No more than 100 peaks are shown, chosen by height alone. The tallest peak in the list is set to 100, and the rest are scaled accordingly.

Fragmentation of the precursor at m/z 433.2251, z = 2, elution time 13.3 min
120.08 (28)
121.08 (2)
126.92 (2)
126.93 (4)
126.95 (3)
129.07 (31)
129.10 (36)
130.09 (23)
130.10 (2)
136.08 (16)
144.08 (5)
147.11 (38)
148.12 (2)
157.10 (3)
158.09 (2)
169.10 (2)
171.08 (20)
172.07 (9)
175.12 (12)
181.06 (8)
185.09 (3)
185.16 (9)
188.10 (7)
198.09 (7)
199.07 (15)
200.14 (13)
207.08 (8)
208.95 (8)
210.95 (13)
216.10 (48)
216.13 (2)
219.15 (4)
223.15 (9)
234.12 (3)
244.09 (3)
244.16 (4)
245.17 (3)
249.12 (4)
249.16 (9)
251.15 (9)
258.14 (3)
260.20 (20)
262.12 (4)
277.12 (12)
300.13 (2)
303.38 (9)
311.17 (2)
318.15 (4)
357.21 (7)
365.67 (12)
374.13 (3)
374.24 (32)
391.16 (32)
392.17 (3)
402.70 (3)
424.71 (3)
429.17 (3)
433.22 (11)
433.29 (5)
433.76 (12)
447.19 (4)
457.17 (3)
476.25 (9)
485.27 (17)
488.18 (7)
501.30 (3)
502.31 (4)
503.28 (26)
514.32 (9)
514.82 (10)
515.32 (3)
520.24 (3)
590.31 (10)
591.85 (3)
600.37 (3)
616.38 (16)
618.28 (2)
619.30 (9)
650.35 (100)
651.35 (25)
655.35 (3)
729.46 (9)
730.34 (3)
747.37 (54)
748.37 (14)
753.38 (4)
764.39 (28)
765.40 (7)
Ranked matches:
* TNFENIK (confident, 99%)
PTMs: none
Chemical formula: C38H60N10O13
Monoisotopic mass: 864.4341 Da
Mass error: +1.7 ppm
Share of listed intensity explained: 60%
Bonds covered: 6 of 6
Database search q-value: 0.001
Measured neutral mass: 864.436 Da
Interpreted peaks: 120.08 Imm-F, 121.08 Imm-F M+1, 129.10 y1-H2O, 130.09 y1-NH3, 130.10 y1-H2O M+1, 147.11 y1, 148.12 y1 M+1, 188.10 a2, 198.09 b2-H2O, 199.07 b2-NH3, 216.10 b2, 234.12 internal-NF-CO, 244.09 internal-EN, 249.12 internal-FE-CO, 260.20 y2, 262.12 internal-NF, 277.12 internal-FE, 357.21 y3-NH3, 374.24 y3, 391.16 internal-NFE, 392.17 internal-NFE M+1, 424.71 precursor-NH3(2+), 485.27 y4-H2O, 503.28 y4, 650.35 y5, 651.35 y5 M+1, 747.37 y6-NH3, 748.37 y6-NH3 M+1, 764.39 y6, 765.40 y6 M+1

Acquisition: enzyme=trypsin. Fragmentation = HCD.